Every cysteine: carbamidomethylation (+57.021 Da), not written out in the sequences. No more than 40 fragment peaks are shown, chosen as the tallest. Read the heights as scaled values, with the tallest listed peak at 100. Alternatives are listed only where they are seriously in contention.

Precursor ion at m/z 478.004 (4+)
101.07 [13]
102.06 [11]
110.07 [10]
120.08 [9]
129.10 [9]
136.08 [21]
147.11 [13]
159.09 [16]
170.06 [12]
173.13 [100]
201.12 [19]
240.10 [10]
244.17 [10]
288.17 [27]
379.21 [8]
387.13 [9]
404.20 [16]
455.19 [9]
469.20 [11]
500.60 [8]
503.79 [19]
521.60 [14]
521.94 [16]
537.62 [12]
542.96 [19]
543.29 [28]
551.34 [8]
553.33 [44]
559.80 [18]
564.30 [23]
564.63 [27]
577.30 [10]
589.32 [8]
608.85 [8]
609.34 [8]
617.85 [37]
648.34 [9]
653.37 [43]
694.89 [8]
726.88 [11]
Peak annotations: y1 at 147.11 | y8²⁺ at 503.79 | y9²⁺ at 553.33 | y10²⁺ at 617.85 | y11²⁺ at 653.37 | y12²⁺ at 726.88 | b2 at 201.12 | y1-H2O at 129.10 | y10-H2O²⁺ at 608.85 | y10-NH3²⁺ at 609.34 | y12-CH4SO²⁺ at 694.89 | a2 at 173.13 | Imm-Q at 101.07 | Imm-E at 102.06 | Imm-F at 120.08
Top candidate: SLQQM[Oxidation]AEVTREGFRLK
Reliability: good, 90%
Modifications: oxidation on M5 | Intensity explained: 50% | Protein match: Glucosidase 2 subunit beta (PRKCSH, P14314) | Order not fixed by the main ion series: S1-L2, T9-L15

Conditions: Sample: Homo sapiens. Sample conditions: method: Q Exactive, LC-MS/MS. The fragmentation method was HCD.